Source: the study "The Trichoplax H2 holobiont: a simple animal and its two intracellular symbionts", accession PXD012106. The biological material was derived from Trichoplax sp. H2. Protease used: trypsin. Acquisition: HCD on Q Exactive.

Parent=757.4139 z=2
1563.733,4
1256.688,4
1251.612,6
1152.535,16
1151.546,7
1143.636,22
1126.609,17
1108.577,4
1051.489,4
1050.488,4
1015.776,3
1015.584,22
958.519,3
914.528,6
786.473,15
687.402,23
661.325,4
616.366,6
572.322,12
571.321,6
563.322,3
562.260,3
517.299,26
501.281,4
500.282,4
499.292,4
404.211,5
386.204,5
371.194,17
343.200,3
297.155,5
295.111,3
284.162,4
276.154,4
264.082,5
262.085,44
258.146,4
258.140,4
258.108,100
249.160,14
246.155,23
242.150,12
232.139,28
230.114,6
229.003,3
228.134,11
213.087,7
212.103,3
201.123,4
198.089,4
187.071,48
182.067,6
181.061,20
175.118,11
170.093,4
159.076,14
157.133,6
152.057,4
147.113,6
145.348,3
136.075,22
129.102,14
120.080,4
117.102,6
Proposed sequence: DAAIQTQVAVLQEK (very high, 99%)
Mass error: -1.0 ppm
Bond coverage: 12 of 13
From protein: Dynein heavy chain, cytosolic (TRIADDRAFT_24890, B3RXD8)
Matched peaks:
1563.733,4 (n/a)
1256.688,4 (n/a)
1251.612,6 (n/a)
1152.535,16 (n/a)
1151.546,7 (n/a)
1143.636,22 (y10)
1126.609,17 (y10-NH3)
1108.577,4 (n/a)
1051.489,4 (n/a)
1050.488,4 (n/a)
1015.776,3 (n/a)
1015.584,22 (y9)
958.519,3 (n/a)
914.528,6 (y8)
786.473,15 (y7)
687.402,23 (y6)
661.325,4 (n/a)
616.366,6 (y5)
572.322,12 (y10(2+))
571.321,6 (n/a)
563.322,3 (y10-H2O(2+))
562.260,3 (n/a)
517.299,26 (y4)
501.281,4 (n/a)
500.282,4 (n/a)
499.292,4 (y4-H2O)
404.211,5 (y3)
386.204,5 (y3-H2O)
371.194,17 (b4)
343.200,3 (a4)
297.155,5 (n/a)
295.111,3 (n/a)
284.162,4 (n/a)
276.154,4 (y2)
264.082,5 (n/a)
262.085,44 (n/a)
258.146,4 (y2-H2O)
258.140,4 (n/a)
258.108,100 (b3)
249.160,14 (n/a)
246.155,23 (n/a)
242.150,12 (internal IQ)
232.139,28 (n/a)
230.114,6 (a3)
229.003,3 (n/a)
228.134,11 (internal QV)
213.087,7 (n/a)
212.103,3 (n/a)
201.123,4 (n/a)
198.089,4 (n/a)
187.071,48 (b2)
182.067,6 (n/a)
181.061,20 (n/a)
175.118,11 (n/a)
170.093,4 (n/a)
159.076,14 (a2)
157.133,6 (n/a)
152.057,4 (n/a)
147.113,6 (y1)
145.348,3 (n/a)
136.075,22 (n/a)
129.102,14 (y1-H2O)
120.080,4 (n/a)
117.102,6 (n/a)